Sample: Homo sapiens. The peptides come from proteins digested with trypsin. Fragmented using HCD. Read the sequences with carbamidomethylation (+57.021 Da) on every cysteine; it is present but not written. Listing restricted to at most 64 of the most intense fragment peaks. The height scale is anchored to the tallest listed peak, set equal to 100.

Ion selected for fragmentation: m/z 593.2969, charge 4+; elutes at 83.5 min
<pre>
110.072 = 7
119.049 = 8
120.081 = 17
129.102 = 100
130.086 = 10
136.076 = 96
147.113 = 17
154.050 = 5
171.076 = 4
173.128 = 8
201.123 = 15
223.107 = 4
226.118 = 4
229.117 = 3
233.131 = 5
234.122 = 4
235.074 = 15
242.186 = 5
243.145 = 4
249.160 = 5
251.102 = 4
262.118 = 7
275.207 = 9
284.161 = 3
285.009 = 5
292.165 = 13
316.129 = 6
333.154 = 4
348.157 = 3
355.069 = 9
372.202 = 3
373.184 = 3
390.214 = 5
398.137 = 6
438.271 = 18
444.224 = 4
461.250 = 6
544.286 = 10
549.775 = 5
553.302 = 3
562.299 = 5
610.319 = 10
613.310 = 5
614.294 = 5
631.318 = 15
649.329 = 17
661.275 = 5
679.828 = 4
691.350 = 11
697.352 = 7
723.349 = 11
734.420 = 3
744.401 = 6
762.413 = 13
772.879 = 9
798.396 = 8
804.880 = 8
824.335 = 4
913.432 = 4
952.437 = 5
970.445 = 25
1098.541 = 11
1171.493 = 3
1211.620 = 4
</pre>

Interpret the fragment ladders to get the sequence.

Since the precursor at m/z 593.2969 has charge 4+, its neutral mass is 2369.158 Da.

Series: y; read from: C-terminus; start: water plus a proton (19.018):
y1 147.113: +128.095 = K
y2 275.207: +128.094 = K
y3 438.271: +163.064 = Y
y4 553.302: +115.031 = D
y5 610.319: +57.017 = G
y6 697.352: +87.033 = S
y7 798.396: +101.044 = T
y8 913.432: +115.036 = D
y9 970.445: +57.013 = G
y10 1098.541: +128.096 = K
y11 1211.620: +113.079 = L/I
The last y ion falls 1158.55 short of MH+, which corresponds to residues left unassigned

The b series is read from the N-terminus and starts from a proton (1.007):
b2 243.145: +242.138 = a gap consistent with E + L/I, or K + N
b3 390.214: +147.069 = F
b4 461.250: +71.036 = A
b5 562.299: +101.049 = T
b6 649.329: +87.030 = S
b7 762.413: +113.084 = L/I

Joining the ladders at b 762.413 and y 1211.620: 397.14 = residues left unassigned

Result: [242.138]FATSL[397.14]LKGDTSGDYKK, incomplete where a mass is shown. Read L as L or I.

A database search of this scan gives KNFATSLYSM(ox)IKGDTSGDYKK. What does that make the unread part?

242.138 = KN (calculated 242.138)
397.14 = YSM(ox) (calculated 397.131)
Calculated mass 2369.157 Da; observed 2369.158 Da.

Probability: 99%
Peaks accounted for: 120.08 -> imm(F); 129.10 -> y1-H2O; 130.09 -> y1-NH3; 136.08 -> imm(Y); 147.11 -> y1; 173.13 -> internal SL-CO; 201.12 -> internal SL; 223.11 -> internal YS-CO; 226.12 -> b2-NH3; 234.12 -> internal NF-CO; 235.07 -> internal SM(ox); 242.19 -> internal IK; 243.15 -> b2; 251.10 -> internal YS; 262.12 -> internal NF; 275.21 -> y2; 292.17 -> internal YK; 333.15 -> internal NFA; 348.16 -> internal SM(ox)I; 372.20 -> b3-H2O; 373.18 -> b3-NH3; 390.21 -> b3; 398.14 -> internal YSM(ox); 438.27 -> y3; 444.22 -> b4-NH3; 461.25 -> b4; 544.29 -> b5-H2O; 549.78 -> y10^2; 553.30 -> y4; 562.30 -> b5; 610.32 -> y5; 631.32 -> b6-H2O; 649.33 -> b6; 679.83 -> y12^2; 691.35 -> y13-CH4SO^2; 697.35 -> y6; 723.35 -> y13^2; 734.42 -> a7; 744.40 -> b7-H2O; 762.41 -> b7; 772.88 -> y14-CH4SO^2; 798.40 -> y7; 804.88 -> y14^2; 913.43 -> y8; 952.44 -> y9-H2O; 970.45 -> y9; 1098.54 -> y10; 1211.62 -> y11